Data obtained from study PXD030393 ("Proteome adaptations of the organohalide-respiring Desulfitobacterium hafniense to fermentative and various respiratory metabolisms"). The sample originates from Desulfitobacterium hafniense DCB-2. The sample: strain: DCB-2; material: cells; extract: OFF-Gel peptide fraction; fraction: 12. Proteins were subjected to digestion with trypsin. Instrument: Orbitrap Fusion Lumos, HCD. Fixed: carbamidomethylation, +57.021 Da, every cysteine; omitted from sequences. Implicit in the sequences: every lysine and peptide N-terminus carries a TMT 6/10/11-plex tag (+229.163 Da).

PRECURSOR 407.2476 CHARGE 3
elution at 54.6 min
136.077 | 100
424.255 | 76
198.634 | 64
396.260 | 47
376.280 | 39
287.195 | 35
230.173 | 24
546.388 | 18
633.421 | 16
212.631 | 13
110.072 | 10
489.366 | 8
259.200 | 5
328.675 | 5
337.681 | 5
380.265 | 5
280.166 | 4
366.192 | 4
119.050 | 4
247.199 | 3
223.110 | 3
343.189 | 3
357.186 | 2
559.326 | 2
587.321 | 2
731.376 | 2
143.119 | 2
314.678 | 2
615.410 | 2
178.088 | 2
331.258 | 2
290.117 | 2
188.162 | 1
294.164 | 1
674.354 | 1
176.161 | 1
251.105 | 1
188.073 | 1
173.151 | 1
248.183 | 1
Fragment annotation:
y1 +K: 376.280
y2 +L: 489.366
y3 +G: 546.388
y4 +S: 633.421
b1 +G: 287.195
b2 +H: 424.255
b2^2: 212.631
b3 +Y: 587.321
b3^2: 294.164
b4 +S: 674.354
b4^2: 337.681
b5 +G: 731.376
b5^2: 366.192
y4-18: 615.410
b4-18^2: 328.675
b5-18^2: 357.186
a1: 259.200
a2: 396.260
a3: 559.326
internal YS-28: 223.110
internal YS: 251.105
immonium H: 110.072
immonium Y: 136.077
intact tag: 230.173
Interpretation: GHYSGLK
Chance of being right: 0.99
Also possible: none in contention
Monoisotopic mass: 1218.7127 Da; Error: +6.8 ppm; Bonds covered: 6 of 6; Organism: Desulfitobacterium hafniense; Observed mass: 1218.721 Da; Order not fixed by the main ion series: none